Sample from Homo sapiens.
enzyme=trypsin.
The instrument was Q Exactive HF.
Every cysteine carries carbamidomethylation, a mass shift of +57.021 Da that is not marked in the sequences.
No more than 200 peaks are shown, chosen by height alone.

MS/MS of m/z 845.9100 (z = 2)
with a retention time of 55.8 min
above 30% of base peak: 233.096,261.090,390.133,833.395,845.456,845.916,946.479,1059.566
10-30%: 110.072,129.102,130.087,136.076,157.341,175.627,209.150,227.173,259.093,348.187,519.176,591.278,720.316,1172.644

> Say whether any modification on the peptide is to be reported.
No, none to report.

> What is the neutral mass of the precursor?
From (m/z − 1.00728) × 2 we get 1689.805 Da.

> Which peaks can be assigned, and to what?
y3 +NSK: 348.187
y5 +DQ: 591.278
y6 +E: 720.316
y7 +L: 833.395
y8 +L: 946.479
y9 +L: 1059.566
y10 +I: 1172.644
b2 +ME: 261.090
b3 +E: 390.133
b4 +E: 519.176
y1-18: 129.102
y1-17: 130.087
a2: 233.096
prec^2+: 845.916
internal-EE: 259.093

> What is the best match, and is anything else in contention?
MEEEILLLEDQNSK (very likely, 90%)

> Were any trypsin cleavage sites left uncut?
None were missed.

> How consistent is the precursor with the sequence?
A theoretical m/z of 845.9138 puts the error at -4.5 ppm.

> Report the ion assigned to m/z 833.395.
Peak at m/z 833.395, assigned y7: the last 7 residues (LEDQNSK), charge 1+.

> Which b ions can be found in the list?
b2, b3 and b4.